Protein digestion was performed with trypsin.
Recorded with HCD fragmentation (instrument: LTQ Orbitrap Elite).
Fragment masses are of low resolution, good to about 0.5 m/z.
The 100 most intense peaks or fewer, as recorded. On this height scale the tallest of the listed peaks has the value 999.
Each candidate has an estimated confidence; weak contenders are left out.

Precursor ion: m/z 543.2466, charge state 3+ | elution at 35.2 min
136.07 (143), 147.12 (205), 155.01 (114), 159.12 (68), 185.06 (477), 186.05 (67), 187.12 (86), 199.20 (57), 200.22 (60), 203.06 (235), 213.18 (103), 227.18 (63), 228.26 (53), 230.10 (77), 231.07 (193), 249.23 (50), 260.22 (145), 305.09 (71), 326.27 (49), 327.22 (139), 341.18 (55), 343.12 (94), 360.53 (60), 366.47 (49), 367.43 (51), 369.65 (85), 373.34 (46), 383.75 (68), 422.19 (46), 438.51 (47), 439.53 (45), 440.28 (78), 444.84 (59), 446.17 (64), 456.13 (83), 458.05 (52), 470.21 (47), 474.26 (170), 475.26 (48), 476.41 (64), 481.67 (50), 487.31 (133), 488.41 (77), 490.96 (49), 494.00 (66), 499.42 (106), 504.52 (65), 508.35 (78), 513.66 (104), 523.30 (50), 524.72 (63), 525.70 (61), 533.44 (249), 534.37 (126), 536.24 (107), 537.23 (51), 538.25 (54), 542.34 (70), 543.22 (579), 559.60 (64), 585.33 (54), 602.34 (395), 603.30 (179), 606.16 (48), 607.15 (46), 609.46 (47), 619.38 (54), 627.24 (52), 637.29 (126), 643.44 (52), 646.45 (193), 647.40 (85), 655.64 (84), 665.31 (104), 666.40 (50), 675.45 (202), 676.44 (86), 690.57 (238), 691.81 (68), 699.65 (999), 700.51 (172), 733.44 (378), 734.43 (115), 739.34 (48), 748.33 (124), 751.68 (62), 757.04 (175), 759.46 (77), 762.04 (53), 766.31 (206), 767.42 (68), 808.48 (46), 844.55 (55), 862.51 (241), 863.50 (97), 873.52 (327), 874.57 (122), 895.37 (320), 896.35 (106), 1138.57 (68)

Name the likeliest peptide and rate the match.
DDSRYEEMDNLIK
Probability: 99%
Alternative assignments: nothing close

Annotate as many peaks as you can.
136.07 = immonium Y, 147.12 = y1, 187.12 = y3 2+, 203.06 = a2, 231.07 = b2, 260.22 = y2, 373.34 = y3, 383.75 = b6 2+, 456.13 = b4-H2O, 474.26 = b4, 475.26 = b4 M+1, 487.31 = y4, 513.66 = b8 2+, 585.33 = y5-NH3, 602.34 = y5, 603.30 = y5 M+1, 637.29 = b5, 690.57 = y11-H2O 2+, 699.65 = y11 2+, 733.44 = y6, 734.43 = y6 M+1, 757.04 = y12 2+, 766.31 = b6, 767.42 = b6 M+1, 862.51 = y7, 863.50 = y7 M+1, 895.37 = b7, 896.35 = b7 M+1

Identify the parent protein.
ATP-grasp domain-containing protein (Ccel_3257, B8I0Z0, Ruminiclostridium cellulolyticum), residues 422 to 434.

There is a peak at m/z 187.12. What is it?
That peak, m/z 187.12, is y3 2+: the last 3 residues (LIK), charge 2+.

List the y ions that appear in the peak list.
y1, y2, y3, y4, y5, y6, y7, y11 and y12.

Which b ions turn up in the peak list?
b2, b4, b5, b6, b7 and b8.